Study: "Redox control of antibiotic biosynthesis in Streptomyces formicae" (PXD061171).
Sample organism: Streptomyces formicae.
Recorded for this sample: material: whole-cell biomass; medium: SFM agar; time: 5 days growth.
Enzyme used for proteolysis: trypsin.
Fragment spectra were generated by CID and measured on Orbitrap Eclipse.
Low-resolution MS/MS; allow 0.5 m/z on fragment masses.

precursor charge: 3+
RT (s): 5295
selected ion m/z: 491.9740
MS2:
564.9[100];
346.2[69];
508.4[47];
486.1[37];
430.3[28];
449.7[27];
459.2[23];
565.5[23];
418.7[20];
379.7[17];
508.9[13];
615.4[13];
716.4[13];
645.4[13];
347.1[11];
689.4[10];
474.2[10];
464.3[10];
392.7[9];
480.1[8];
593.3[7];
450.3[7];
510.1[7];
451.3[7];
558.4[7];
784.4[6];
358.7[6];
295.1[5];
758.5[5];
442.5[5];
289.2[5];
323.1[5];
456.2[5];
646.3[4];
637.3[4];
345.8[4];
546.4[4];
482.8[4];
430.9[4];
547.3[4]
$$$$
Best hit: [TMTpro]-LQVLTGVLGNR
Probability correct: 0.99
Runners-up: n/a
Calculated mass: 1472.9000 Da
Share of listed intensity explained: 65%
Bonds covered: 8 of 10
Neutral mass: 1472.900 Da
What each peak is:
289.2 y2
346.2 y3
358.7 y7²⁺
379.7 b4²⁺
430.3 b5²⁺
459.2 y4
486.1 prec-H2O³⁺
508.4 b7²⁺
546.4 b2
558.4 y5
564.9 b8²⁺
615.4 y6
645.4 b3
646.3 b3 M+1
716.4 y7
758.5 b4